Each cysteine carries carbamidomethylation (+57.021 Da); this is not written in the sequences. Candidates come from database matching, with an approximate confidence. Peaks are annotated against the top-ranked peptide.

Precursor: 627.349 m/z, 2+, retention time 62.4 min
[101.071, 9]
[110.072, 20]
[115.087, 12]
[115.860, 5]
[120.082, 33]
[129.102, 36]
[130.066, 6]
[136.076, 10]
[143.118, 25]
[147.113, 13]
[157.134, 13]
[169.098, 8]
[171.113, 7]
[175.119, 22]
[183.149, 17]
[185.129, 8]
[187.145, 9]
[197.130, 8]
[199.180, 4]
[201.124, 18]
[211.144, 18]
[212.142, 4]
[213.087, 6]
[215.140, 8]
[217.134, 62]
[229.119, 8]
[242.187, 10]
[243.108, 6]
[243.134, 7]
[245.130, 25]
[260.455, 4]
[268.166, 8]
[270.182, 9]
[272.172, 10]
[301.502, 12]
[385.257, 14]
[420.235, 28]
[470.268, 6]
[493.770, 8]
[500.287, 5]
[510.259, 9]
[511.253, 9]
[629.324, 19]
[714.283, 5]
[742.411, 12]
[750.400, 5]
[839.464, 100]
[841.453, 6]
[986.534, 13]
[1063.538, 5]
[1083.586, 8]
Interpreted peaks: 175.119 (y1), 272.172 (y2), 385.257 (y3), 500.287 (y4), 629.324 (y5), 742.411 (y6), 839.464 (y7), 420.235 (y7++), 986.534 (y8), 493.770 (y8++), 1083.586 (y9), 171.113 (b2), 268.166 (b3), 143.118 (a2), 183.149 (internal LP-CO), 201.124 (internal DI-CO), 211.144 (internal LP), 215.140 (internal LE-CO), 217.134 (internal PF-CO), 229.119 (internal DI), 243.134 (internal LE), 245.130 (internal PF), 120.082 (imm. F)
Sequence: GLPFPLEDIPR
Confidence: almost certain
Alternatives: none close
Modified residues: none
Chemical formula: C59H92N14O16
Share of listed intensity explained: 65%
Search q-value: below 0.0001
Precursor neutral mass: 1252.683 Da
Order not fixed by the main ion series: G1-L2

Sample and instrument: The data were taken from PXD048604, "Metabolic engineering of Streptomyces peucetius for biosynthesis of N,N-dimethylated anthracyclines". organism=Streptomyces peucetius subsp. caesius. The protease here was trypsin. Instrument used: Q Exactive HF. Fragmentation used: HCD.